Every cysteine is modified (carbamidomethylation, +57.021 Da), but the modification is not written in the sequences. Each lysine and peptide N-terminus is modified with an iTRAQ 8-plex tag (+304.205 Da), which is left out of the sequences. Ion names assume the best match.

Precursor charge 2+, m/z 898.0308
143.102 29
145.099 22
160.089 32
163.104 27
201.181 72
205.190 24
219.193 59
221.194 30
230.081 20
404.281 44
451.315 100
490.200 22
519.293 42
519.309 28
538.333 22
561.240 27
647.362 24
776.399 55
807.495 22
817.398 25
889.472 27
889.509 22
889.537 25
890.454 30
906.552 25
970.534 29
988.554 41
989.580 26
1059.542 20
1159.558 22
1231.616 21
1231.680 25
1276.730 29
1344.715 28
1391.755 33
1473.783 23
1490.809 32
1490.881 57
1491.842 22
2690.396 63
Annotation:
ion	m/z
y1+ +K	451.32
y4+ +NEI	807.50
y5+ +V	906.55
y8+ +QEL	1276.73
y9+ +D	1391.76
b1+ +V	404.28
b2+ +D	519.31
b3+ +Q	647.36
b4+ +E	776.40
b5+ +L	889.47
b6+ +V	988.55
b8+ +NE	1231.62
b9+ +I	1344.72
y5-NH3+	889.54
b6-H2O+	970.53
precursor-NH3++	889.51
First choice: VDQELVNEIK, confident
Mods: only the fixed ones | Formula: C65[13C]14H135N19[15N]2O25 | Mass error: +6.8 ppm | Explained intensity: 42% | Order not shown by the fragments: N7-E8

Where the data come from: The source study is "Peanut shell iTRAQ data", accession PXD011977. Organism(s): Arachis hypogaea. Sample details: run type: fraction series; material: shell; extract: high-pH reversed-phase peptide fraction; itraq channels: mixed treatment conditions. The protease here was trypsin. Instrument for these spectra: TripleTOF 5600.